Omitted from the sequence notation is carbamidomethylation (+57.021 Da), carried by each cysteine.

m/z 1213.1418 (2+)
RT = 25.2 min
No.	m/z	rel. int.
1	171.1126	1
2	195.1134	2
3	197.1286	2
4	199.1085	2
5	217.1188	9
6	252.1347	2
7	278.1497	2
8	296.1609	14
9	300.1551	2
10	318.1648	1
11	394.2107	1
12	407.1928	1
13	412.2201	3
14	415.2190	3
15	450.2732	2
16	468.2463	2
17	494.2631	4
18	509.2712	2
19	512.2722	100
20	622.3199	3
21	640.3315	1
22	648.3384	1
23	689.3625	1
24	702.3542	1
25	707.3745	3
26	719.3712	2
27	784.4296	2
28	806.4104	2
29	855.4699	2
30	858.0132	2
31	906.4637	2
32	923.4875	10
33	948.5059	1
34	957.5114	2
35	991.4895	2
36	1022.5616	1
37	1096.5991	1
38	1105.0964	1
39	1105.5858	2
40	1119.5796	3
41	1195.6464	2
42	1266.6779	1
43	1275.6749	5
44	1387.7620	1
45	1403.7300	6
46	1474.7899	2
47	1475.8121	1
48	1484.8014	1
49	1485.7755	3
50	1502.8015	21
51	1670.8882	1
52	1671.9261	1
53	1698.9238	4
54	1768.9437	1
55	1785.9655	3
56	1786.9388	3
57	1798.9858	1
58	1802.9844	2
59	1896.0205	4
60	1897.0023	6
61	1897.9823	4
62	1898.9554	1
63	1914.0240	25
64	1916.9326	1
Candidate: DKYQLASGQKGVQVPVSQPPTPT
Match probability: 99%
Chemical formula: C107H173N29O35
Intensity explained: 85%
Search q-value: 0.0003
Protein: Prolyl hydroxylase EGLN2 (EGLN2, Q96KS0)
Peak labels: 217.12 -> y2 | 318.16 -> y3 | 415.22 -> y4 | 512.27 -> y5 | 640.33 -> y6 | 923.49 -> y9 | 1022.56 -> y10 | 407.19 -> b3 | 648.34 -> b5 | 719.37 -> b6 | 806.41 -> b7 | 991.49 -> b9 | 1119.58 -> b10 | 1275.67 -> b12 | 1403.73 -> b13 | 1502.80 -> b14 | 1698.92 -> b16 | 1785.97 -> b17 | 1914.02 -> b18 | 957.51 -> b18(2+) | 1105.10 -> b21(2+) | 199.11 -> y2-18 | 300.16 -> y3-18 | 494.26 -> y5-18 | 622.32 -> y6-18 | 906.46 -> y9-17 | 1484.80 -> b14-18 | 1485.78 -> b14-17 | 1768.94 -> b17-17 | 1896.02 -> b18-18 | 1897.00 -> b18-17 | 948.51 -> b18-18(2+) | 195.11 -> int PP | 197.13 -> int VP | 278.15 -> int PPT-18 | 296.16 -> int PPT | 412.22 -> int PVSQ | 509.27 -> int PVSQP

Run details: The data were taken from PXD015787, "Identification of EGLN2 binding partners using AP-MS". The sample was taken from Homo sapiens. Experimental condition: material: cell lysate GST pull-down; extract: GST affinity purification, tryptic peptides. The peptides come from proteins digested with trypsin. Fragment spectra were generated by HCD and measured on Q Exactive.